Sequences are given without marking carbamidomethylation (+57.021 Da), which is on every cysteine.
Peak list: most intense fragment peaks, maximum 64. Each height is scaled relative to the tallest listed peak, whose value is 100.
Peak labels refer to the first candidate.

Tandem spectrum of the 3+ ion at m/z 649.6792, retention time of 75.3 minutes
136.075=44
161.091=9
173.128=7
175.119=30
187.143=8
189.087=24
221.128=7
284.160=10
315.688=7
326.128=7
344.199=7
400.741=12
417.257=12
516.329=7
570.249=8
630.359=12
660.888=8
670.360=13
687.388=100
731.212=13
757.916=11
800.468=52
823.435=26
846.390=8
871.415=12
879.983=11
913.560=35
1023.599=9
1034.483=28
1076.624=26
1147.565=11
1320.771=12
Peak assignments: 136.075 [immonium Y], 161.091 [a2], 175.119 [y1], 189.087 [b2], 284.160 [b3-18], 315.688 [y5(2+)], 326.128 [MGH internal], 344.199 [y6(2+)], 400.741 [y7(2+)], 417.257 [y3], 516.329 [y4], 630.359 [y5], 670.360 [y6-17], 687.388 [y6], 757.916 [y13(2+)], 800.468 [y7], 823.435 [y14(2+)], 871.415 [b8], 879.983 [y15(2+)], 913.560 [y8], 1034.483 [b9], 1076.624 [y9], 1147.565 [b10]
Interpretation: STLMGHMLYLLGNVNKR (prob. 0.99)
Elemental formula: C85H143N25O23S2
Calculated monoisotopic mass: 1946.0230 Da
Backbone bonds with an ion: 11 of 16
From protein: HBS1-like protein (Hbs1l, Q69ZS7)
Precursor neutral mass: 1946.016 Da

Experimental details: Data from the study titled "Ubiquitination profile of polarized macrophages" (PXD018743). The sample was sourced from Mus musculus. Sample conditions: material: macrophages; treatment: interleukin-4; extract: K-ε-GG ubiquitin remnant peptide enrichment. Digestion of the proteins employed trypsin. Note that the data were acquired on Q Exactive with HCD fragmentation.